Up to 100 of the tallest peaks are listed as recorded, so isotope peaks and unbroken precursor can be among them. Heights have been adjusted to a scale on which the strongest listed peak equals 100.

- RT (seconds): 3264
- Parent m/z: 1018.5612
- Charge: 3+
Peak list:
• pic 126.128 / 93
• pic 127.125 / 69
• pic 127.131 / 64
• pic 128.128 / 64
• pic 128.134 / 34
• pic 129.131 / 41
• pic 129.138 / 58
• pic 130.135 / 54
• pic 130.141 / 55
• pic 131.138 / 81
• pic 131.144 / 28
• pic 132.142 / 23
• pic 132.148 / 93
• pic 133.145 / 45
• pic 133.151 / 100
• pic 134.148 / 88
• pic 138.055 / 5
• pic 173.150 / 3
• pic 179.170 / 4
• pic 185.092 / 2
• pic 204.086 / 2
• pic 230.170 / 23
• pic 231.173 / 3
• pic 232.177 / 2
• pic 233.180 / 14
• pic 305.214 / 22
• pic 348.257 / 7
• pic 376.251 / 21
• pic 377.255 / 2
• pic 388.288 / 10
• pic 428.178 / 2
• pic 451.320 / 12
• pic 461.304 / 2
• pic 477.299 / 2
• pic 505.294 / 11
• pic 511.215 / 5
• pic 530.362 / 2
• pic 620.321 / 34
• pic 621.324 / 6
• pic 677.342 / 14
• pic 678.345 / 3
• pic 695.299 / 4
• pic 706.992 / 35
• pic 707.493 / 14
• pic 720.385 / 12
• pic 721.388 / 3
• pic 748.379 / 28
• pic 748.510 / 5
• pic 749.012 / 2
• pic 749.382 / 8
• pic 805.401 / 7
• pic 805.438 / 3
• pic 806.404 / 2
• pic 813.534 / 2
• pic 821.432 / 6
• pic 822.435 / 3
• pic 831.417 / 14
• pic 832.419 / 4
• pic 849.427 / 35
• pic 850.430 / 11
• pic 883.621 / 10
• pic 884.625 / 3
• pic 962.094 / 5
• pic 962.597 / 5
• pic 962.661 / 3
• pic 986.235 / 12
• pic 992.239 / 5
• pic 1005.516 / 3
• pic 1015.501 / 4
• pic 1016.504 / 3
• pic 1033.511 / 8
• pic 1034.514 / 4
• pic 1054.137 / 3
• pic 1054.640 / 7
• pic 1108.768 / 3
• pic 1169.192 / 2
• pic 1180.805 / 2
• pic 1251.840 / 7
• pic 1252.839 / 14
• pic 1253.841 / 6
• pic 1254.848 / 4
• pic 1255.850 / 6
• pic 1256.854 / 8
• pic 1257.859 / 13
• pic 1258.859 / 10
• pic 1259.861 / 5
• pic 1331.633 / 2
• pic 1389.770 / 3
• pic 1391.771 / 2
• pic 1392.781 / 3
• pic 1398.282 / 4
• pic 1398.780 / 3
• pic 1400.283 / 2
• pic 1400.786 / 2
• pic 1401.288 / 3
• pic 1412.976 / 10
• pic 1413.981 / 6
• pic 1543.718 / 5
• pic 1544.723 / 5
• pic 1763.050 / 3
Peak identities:
ion	m/z
reporter	133.15
reporter	126.13
reporter	132.15
reporter	134.15
reporter	131.14
reporter	127.13
reporter	127.13
reporter	128.13
reporter	129.14
reporter	130.14
reporter	130.14
reporter	133.15
reporter	129.13
b6	849.43
y4(2+)	706.99
b3	620.32
reporter	128.13
b5	748.38
reporter	131.14
reporter	132.14
tag ion	305.21
b1	376.25
y4(2+) M+1	707.49
b4	677.34
b6-18	831.42
a5	720.39
y1	451.32
b2	505.29
b6 M+1	850.43
y2	883.62
y4	1412.98
b5 M+1	749.38
b8	1033.51
y11-98(2+) M+1	1054.64
a1	348.26
a6	821.43
y4 M+1	1413.98
b3 M+1	621.32
y5-98(2+)	748.51
y9-98(2+)	962.09
b13-98	1543.72
y9-98(2+) M+1	962.60
b13-98 M+1	1544.72
b8 M+1	1034.51
b8-18	1015.50
b6-18 M+1	832.42
y11-98(2+)	1054.14
a8	1005.52
b8-18 M+1	1016.50
int(PK[TMTpro]K[TMTpro])	962.66
a5 M+1	721.39
y2 M+1	884.63
a6 M+1	822.44
b4 M+1	678.35
b1 M+1	377.26
int(PSNE)	428.18
int(PK[TMTpro])	530.36
y5-98(2+) M+1	749.01
a2	477.30
int(PS)	185.09
b11	1331.63
Putative peptide: [TMTpro]-AEDGATPSPSNET[Phospho]PK[TMTpro]K[TMTpro]K[TMTpro]
Probability: 0.99
Mods: a TMTpro tag on the N-terminus, phosphorylation on T13, a TMTpro tag on K15, a TMTpro tag on K16 and a TMTpro tag on K17 | Molecular formula: C105[13C]28H222N25[15N]8O44P | Mass error: +1.0 ppm | Matched intensity: 87% | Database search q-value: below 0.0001 | Protein's organism: Homo sapiens | Measured neutral mass: 3052.662 Da | Order not fixed by the main ion series: P7-S8, P9-N11, E12-T13, P14-K15

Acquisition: Organism: Homo sapiens. Experimental condition: material: cortical organoids. The protein sample was treated with trypsin for digestion. The peptide ions were fragmented by HCD; the mass spectrometer was Orbitrap Fusion Lumos.